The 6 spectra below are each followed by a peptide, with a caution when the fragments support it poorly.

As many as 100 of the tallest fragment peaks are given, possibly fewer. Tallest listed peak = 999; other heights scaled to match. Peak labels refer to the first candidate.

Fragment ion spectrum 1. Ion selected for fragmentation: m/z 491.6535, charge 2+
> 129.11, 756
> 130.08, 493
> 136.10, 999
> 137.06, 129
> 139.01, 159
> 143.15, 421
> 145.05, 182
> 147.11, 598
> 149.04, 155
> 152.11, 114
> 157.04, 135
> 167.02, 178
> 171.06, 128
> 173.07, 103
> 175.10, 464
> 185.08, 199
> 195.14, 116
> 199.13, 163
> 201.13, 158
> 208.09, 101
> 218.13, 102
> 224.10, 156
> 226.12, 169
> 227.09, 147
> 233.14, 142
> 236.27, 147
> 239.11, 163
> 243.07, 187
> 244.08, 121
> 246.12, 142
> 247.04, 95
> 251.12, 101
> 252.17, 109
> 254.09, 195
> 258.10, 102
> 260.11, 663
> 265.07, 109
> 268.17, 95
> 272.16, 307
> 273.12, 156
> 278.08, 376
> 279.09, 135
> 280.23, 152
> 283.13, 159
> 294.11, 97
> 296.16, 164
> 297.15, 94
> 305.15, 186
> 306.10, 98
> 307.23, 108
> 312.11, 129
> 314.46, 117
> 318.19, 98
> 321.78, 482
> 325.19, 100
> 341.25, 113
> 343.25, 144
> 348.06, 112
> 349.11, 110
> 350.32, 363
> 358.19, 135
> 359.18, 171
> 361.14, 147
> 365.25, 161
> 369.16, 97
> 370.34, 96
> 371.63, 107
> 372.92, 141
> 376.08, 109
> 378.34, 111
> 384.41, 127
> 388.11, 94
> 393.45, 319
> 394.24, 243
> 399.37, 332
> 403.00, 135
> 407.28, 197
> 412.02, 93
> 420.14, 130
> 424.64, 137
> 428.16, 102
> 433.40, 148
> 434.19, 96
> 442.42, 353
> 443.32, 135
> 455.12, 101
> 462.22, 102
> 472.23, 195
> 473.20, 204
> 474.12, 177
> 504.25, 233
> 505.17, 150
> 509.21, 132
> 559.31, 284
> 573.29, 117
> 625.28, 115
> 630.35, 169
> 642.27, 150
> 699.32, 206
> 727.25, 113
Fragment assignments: no ion series assigned
Peptide: no peptide assigned
Precursor neutral mass: 981.292 Da

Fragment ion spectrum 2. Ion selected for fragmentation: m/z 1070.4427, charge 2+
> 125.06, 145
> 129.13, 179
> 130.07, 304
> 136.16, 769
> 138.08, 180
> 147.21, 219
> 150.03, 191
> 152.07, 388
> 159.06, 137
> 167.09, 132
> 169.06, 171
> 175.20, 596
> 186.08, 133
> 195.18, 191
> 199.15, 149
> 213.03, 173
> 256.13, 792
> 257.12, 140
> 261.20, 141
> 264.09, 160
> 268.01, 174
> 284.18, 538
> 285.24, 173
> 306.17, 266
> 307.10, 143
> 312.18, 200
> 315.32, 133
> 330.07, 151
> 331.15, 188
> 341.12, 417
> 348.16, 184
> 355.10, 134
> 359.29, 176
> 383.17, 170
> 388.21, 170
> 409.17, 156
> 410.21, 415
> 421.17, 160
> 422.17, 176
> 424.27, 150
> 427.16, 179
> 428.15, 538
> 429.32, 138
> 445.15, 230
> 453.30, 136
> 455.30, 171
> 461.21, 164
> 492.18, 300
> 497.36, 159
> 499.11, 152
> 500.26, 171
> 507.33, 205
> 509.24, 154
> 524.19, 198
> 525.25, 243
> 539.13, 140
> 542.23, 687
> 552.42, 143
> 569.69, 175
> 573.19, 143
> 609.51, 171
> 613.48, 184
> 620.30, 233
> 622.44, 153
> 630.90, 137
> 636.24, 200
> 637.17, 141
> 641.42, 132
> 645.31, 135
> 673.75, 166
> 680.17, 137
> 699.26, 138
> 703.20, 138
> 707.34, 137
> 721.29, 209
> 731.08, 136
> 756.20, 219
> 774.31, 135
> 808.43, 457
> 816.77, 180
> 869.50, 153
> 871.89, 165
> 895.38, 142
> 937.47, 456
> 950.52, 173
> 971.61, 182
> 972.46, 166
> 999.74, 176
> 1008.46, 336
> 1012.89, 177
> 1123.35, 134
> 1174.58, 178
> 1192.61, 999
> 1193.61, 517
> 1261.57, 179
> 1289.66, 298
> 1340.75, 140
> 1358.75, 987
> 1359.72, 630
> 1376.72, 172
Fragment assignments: 175.20 is y(1) +R, 421.17 is y(3) +MD, 492.18 is y(4) +A, 620.30 is y(5) +Q, 721.29 is y(6) +T, 808.43 is y(7) +S, 937.47 is y(8) +E, 1008.46 is y(9) +A, 1192.61 is y(11) +PS, 1174.58 is y(11)-H2O, 1261.57 is y(12)-H3PO4, 1358.75 is y(13)-H3PO4, 125.06 is b(2)-H2O, 455.30 is a(5), 159.06 is imm(W), 1193.61 is y(11)+i
Peptide: AAPWGSNPS(+79.97)PSAESTQAMDR [85%]; else AAPWGS(+79.97)NPSPSAESTQAMDR [10%]
The fragments leave the site open.
Precursor mass error: -0.9 ppm
Intensity explained: 25%
Protein match: Dedicator of cytokinesis protein 7 (Dock7, Q8R1A4)
Location: 937-956
Precursor neutral mass: 2138.871 Da

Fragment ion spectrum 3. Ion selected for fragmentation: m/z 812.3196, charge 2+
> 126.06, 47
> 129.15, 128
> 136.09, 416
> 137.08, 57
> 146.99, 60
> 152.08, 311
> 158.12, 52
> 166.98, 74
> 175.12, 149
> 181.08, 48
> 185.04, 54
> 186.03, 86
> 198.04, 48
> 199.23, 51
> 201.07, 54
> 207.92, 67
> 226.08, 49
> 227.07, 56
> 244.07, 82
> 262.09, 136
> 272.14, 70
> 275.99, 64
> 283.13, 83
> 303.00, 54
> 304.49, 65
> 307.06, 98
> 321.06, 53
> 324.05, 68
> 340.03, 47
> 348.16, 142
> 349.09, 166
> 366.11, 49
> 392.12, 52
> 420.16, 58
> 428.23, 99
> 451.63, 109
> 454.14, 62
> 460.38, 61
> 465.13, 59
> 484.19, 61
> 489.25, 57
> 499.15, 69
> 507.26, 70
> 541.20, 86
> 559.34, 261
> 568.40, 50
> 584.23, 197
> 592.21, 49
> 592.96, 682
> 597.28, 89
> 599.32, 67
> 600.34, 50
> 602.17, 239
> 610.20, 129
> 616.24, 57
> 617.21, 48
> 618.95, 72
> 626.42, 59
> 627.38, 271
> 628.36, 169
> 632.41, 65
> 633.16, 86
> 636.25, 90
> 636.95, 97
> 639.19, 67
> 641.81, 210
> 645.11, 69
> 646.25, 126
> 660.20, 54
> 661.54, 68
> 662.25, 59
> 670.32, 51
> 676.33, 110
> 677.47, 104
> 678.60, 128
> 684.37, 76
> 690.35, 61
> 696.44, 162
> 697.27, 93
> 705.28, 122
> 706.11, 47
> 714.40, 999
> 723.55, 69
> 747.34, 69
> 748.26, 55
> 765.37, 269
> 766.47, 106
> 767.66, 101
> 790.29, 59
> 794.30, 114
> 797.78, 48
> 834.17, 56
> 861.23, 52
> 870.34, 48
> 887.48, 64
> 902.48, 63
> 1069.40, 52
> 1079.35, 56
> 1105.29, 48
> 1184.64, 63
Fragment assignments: 262.09 is y(2) +SR, 349.09 is y(3) +S, 559.34 is y(5) +PL, 641.81 is y(11)(2+), 765.37 is y(7)-H3PO4, 902.48 is y(8)-H3PO4, 584.23 is y(10)-H2O(2+), 1184.64 is y(11)-H3PO4, 592.96 is y(11)-H3PO4(2+), 244.07 is b(3)-H3PO4, 324.05 is b(3)-H2O, 484.19 is b(9)-H3PO4(2+), 146.99 is a(2), 870.34 is a(8), 175.12 is y(1) or b(2), 676.33 is b(13)-H3PO4(2+) or y(12)-H3PO4(2+), 766.47 is y(7)-H3PO4+i
Peptide: SSS(+79.97)PGQHHS(+79.97)PLSSR [50%]; else S(+79.97)SSPGQHHS(+79.97)PLSSR [20%]; else SS(+79.97)SPGQHHS(+79.97)PLSSR [20%]; else SS(+79.97)S(+79.97)PGQHHSPLSSR [5%]
The fragments leave the site open.
Protein match: Zinc finger CCCH domain-containing protein 13 (Zc3h13, E9Q784)
Location: 316-329
Precursor neutral mass: 1622.625 Da

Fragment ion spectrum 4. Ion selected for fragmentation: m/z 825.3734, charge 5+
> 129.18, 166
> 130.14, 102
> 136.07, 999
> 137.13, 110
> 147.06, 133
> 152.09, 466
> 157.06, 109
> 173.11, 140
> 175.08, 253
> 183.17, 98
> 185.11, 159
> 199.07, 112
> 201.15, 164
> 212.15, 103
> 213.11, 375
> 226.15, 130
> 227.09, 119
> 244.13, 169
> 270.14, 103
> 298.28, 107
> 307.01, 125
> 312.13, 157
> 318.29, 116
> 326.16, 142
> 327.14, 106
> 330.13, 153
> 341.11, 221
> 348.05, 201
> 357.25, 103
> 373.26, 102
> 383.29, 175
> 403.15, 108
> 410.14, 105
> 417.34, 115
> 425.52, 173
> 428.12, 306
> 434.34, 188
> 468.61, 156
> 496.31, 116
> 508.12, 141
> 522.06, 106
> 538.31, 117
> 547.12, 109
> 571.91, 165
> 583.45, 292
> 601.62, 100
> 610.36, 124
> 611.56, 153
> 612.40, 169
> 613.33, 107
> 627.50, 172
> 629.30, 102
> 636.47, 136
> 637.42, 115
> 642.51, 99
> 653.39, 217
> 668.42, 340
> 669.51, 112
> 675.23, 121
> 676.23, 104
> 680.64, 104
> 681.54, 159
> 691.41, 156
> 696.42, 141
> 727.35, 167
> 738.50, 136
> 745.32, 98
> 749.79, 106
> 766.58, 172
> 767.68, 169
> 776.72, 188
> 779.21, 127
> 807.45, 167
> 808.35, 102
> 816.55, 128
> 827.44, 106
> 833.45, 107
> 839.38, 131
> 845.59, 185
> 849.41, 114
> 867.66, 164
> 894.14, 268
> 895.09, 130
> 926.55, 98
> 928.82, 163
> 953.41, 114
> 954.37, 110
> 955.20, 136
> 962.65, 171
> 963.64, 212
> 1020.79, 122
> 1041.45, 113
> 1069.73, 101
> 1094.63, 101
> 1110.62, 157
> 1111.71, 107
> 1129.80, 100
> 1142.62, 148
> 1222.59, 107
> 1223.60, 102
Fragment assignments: 383.29 is y(3) +AHR, 496.31 is y(4) +L, 583.45 is y(5) +S, 696.42 is y(6) +I, 962.65 is y(8) +EH, 653.39 is b(6), 766.58 is b(7) +L, 434.34 is b(8)(2+) +T, 816.55 is y(7)-NH3, 129.18 is a(1)
Peptide: RPPSQSLTSSSLSS(+79.97)PDIFDSPS(+79.97)PEEDKEEHISLAHR [25%]; else RPPSQSLTSSSLSSPDIFDS(+79.97)PS(+79.97)PEEDKEEHISLAHR [15%]; else RPPSQSLTSSSLSS(+79.97)PDIFDS(+79.97)PSPEEDKEEHISLAHR [10%]; else RPPSQSLTSSS(+79.97)LSSPDIFDSPS(+79.97)PEEDKEEHISLAHR [10%]; else something unlisted [40%]
The fragments leave the site open.
Precursor neutral mass: 4121.831 Da

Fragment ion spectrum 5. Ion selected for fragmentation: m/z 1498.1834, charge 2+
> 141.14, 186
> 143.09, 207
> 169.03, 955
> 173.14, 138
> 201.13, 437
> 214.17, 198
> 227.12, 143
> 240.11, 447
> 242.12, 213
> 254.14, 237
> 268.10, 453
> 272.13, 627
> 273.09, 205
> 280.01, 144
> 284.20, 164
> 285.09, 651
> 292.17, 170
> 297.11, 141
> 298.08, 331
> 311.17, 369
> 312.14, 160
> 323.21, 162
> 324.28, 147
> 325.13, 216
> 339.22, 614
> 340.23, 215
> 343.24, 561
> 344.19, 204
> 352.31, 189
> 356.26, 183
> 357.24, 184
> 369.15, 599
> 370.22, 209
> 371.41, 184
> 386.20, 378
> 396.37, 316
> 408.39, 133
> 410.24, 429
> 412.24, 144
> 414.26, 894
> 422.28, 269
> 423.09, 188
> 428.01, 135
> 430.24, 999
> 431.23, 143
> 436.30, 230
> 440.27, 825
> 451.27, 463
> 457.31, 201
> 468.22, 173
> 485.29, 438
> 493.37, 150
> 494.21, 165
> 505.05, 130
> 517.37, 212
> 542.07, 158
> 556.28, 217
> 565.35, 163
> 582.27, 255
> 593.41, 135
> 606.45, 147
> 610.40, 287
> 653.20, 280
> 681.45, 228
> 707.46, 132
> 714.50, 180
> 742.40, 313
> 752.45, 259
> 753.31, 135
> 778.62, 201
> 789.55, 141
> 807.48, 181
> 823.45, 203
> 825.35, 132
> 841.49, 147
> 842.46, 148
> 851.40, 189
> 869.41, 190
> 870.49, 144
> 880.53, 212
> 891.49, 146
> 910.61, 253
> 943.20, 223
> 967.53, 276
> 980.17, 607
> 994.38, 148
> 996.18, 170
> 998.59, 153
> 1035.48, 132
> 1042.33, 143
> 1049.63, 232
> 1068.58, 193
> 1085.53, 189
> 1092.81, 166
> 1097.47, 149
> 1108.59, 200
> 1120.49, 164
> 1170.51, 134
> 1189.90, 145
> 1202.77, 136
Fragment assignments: 430.24 is y(4), 967.53 is y(9), 1068.58 is y(10) +T, 201.13 is b(2) +AE, 272.13 is b(3) +A, 343.24 is b(4) +A, 414.26 is b(5) +A, 485.29 is b(6) +A, 582.27 is b(7) +P, 752.45 is b(9) +AV, 823.45 is b(10) +A, 412.24 is y(4)-H2O, 869.41 is y(9)-H3PO4, 254.14 is b(3)-H2O, 325.13 is b(4)-H2O, 173.14 is a(2), 386.20 is a(5), 457.31 is a(6), 431.23 is y(4)+i, 753.31 is b(9)+i
Peptide: AEAAAAPAVAPGPAQPGHVS(+79.97)PTPATTS(+79.97)PGEK [30%]; else AEAAAAPAVAPGPAQPGHVS(+79.97)PTPATT(+79.97)SPGEK [25%]; else AEAAAAPAVAPGPAQPGHVS(+79.97)PTPAT(+79.97)TSPGEK [15%]; else AEAAAAPAVAPGPAQPGHVS(+79.97)PT(+79.97)PATTSPGEK [5%]; else something unlisted [25%]
The fragments leave the site open.
Precursor neutral mass: 2994.352 Da

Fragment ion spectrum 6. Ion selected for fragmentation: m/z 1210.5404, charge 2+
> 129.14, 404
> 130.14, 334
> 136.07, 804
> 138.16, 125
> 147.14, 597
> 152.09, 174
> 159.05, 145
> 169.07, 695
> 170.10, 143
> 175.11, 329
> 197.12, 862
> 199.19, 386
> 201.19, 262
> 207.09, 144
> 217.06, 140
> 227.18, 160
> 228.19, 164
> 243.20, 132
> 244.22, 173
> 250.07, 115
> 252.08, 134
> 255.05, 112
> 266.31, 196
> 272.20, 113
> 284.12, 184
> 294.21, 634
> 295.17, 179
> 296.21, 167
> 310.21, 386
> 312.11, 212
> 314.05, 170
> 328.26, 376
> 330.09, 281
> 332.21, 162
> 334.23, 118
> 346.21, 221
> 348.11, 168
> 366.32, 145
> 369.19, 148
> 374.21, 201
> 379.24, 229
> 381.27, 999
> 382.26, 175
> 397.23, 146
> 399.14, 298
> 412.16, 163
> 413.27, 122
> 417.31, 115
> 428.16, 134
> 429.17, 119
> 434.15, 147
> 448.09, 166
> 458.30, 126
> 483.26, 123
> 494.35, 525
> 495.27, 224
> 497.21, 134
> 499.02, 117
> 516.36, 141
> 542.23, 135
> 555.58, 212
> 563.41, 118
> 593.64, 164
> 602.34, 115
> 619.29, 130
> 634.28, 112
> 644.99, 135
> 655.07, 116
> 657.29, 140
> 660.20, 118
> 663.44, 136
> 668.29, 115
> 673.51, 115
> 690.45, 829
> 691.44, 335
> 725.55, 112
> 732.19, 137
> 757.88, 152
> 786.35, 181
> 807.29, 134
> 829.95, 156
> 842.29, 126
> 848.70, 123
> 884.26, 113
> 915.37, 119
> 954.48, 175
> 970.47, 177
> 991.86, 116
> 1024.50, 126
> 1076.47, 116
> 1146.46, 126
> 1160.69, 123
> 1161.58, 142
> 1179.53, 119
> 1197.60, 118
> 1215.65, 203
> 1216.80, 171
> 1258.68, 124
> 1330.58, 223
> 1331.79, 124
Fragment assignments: no ion series assigned
Peptide: not identified
Precursor neutral mass: 2419.066 Da

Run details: organism=Mus musculus. Mass spectrometer used: Orbitrap Fusion Lumos. Fragment m/z values are accurate only to about 0.5.